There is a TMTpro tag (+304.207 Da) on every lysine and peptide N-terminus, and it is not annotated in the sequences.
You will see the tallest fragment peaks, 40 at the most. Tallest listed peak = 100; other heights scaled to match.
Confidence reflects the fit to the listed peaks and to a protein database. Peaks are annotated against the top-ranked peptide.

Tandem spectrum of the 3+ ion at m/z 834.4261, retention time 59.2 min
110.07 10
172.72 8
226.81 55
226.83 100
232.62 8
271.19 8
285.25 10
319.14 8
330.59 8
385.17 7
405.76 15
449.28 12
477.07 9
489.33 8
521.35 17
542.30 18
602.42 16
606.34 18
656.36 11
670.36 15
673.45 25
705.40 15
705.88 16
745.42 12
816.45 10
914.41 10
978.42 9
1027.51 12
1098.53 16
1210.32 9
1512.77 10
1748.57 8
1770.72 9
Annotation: 978.42 (y9) | 489.33 (b2) | 602.42 (b3) | 673.45 (b4) | 405.76 (b5(2+)) | 449.28 (b6(2+)) | 542.30 (b8(2+)) | 606.34 (b9(2+)) | 670.36 (b10(2+)) | 705.88 (b11(2+)) | 914.41 (y9-CH4SO) | 1027.51 (y10-CH4SO) | 1098.53 (y11-CH4SO) | 110.07 (immonium H)
Candidate: LAIAHSADQQALNGGQM(ox)GWGR 99%
Modifications: oxidation on M17
Monoisotopic mass: 2500.2566 Da
Matched intensity: 39%
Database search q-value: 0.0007

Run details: Proteins were digested with trypsin. Spectrometer: Orbitrap Fusion Lumos.